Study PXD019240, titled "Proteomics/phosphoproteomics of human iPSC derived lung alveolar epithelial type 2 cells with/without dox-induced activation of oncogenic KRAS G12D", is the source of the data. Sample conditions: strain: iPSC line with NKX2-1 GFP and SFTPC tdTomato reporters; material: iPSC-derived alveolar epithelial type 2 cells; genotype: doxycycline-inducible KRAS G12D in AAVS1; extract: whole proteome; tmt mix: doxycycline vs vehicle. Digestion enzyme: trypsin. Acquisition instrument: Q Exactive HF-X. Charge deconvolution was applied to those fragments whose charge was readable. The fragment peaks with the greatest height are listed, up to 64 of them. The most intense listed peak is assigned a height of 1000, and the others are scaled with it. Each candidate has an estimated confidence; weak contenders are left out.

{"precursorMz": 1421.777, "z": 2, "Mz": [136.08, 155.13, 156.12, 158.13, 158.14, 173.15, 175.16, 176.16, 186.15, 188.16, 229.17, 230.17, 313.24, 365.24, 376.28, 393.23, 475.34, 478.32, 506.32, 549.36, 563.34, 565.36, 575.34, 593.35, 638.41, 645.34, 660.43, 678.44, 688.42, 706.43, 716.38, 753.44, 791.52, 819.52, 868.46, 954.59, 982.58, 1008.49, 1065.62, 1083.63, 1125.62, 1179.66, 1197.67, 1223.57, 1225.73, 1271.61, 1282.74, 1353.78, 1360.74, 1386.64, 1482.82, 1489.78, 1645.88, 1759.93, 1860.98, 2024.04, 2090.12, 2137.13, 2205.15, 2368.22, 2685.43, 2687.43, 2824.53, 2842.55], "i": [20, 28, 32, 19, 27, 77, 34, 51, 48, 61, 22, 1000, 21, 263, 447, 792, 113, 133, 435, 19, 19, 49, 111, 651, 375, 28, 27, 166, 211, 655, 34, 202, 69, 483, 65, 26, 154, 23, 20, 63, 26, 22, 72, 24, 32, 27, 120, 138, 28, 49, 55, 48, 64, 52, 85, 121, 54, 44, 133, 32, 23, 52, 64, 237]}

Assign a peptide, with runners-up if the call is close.
[TMT6plex]-YISLIYTNYEAGK[TMT6plex]DDYVK[TMT6plex] 99%

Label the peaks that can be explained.
230.17 = intact tag; 393.23 = b1; 706.43 = b4; 593.35 = b3; 819.52 = b5; 376.28 = y1; 506.32 = b2; 638.41 = y3; 365.24 = a1; 2842.55 = prec; 688.42 = b4-H2O; 753.44 = y4; 678.44 = a4; 982.58 = b6; 1353.78 = y8; 2205.15 = b15; 478.32 = a2; 2024.04 = y13; 1282.74 = y7; 475.34 = y2; 575.34 = b3-H2O; 1860.98 = y12; 1197.67 = b8; 791.52 = a5; 868.46 = y5; 1645.88 = y10; 1083.63 = b7; 1482.82 = y9; 2090.12 = b14; 1759.93 = y11; 565.36 = a3; 1489.78 = b10; 2137.13 = y14; 2368.22 = b16; 1225.73 = y6; 645.34 = internal GK[TMT6plex]DD; 1360.74 = b9; 1125.62 = y15 2+; 954.59 = a6; 1179.66 = b8-H2O; 1065.62 = b7-H2O; 136.08 = immonium Y

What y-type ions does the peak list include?
y1, y2, y3, y4, y5, y6, y7, y8, y9, y10, y11, y12, y13, y14 and y15.